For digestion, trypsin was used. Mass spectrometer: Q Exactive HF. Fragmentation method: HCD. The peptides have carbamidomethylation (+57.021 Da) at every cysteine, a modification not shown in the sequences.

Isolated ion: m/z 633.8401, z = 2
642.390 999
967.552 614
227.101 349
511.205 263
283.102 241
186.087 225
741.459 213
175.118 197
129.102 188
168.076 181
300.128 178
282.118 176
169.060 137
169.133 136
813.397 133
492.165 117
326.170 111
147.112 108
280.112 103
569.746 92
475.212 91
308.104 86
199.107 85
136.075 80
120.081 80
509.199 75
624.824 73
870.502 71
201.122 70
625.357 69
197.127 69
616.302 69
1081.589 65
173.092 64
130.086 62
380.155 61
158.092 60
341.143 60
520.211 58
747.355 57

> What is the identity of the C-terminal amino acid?
Arginine, i.e. R.

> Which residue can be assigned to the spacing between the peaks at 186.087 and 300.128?
They sit 114.041 apart, and that matches asparagine (N) (residue mass 114.043).

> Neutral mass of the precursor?
Neutral mass = 2 × (m/z − 1.00728) = 1265.666 Da.

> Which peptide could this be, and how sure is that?
QGNPEVPGITVR (prob. 99%)

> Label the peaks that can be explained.
175.12 y1, 642.39 y6, 741.46 y7, 870.50 y8, 967.55 y9, 1081.59 y10, 186.09 b2, 300.13 b3, 168.08 b2-18, 169.06 b2-17, 282.12 b3-18, 283.10 b3-17, 380.16 b4-17, 509.20 b5-17, 158.09 a2, 169.13 VP-28 internal, 197.13 VP internal, 199.11 PE-28 internal, 201.12 TV internal, 227.10 PE internal, 326.17 PEV internal, 341.14 NPE internal